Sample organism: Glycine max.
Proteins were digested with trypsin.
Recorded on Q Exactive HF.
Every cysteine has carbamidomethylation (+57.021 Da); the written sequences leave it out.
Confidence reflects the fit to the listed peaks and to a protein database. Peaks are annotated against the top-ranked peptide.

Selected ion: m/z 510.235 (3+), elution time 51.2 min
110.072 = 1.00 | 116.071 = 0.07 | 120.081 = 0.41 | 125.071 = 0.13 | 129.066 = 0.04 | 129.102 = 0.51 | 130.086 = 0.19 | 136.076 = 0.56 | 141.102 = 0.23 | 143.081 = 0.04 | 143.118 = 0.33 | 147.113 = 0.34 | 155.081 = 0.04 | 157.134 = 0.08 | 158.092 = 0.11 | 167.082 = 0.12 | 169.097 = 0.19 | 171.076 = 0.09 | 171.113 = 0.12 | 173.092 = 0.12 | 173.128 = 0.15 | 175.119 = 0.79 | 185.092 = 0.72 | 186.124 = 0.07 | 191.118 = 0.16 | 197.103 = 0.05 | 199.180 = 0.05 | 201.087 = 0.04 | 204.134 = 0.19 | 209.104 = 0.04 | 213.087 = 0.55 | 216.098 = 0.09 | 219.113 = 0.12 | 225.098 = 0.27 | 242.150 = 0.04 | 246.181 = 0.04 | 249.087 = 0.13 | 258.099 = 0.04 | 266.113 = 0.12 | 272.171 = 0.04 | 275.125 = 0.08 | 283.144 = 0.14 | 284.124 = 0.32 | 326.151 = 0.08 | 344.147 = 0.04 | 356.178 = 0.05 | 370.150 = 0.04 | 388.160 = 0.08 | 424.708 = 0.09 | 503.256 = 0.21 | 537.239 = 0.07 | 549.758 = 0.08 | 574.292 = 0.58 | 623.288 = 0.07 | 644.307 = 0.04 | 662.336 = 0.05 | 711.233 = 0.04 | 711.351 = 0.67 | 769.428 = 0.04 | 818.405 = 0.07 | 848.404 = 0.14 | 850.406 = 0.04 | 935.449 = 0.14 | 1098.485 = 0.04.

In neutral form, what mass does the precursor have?
With 1.00728 as the proton mass, (m/z − 1.00728) × 3 = 1527.683 Da.

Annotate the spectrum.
{"110.072": "imm(H)", "120.081": "imm(F)", "136.076": "imm(Y)", "141.102": "int PA-CO", "158.092": "y1-NH3", "169.097": "int PA", "175.119": "y1", "185.092": "a2", "191.118": "int AF-CO", "197.103": "int SH-CO", "209.104": "int HA", "213.087": "b2", "219.113": "int AF", "225.098": "int SH", "266.113": "b3-H2O", "275.125": "int HH", "284.124": "b3", "356.178": "y6²⁺", "370.150": "int YSH-H2O", "388.160": "int YSH", "424.708": "y7²⁺", "503.256": "y4", "549.758": "y9²⁺", "574.292": "y5", "623.288": "y10²⁺", "711.351": "y6", "848.404": "y7", "935.449": "y8"}

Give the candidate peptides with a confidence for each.
DPAFYSHHANVDR
Est. probability: 99%

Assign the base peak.
m/z 110.072 is assigned as imm(H), that is, the immonium ion of histidine.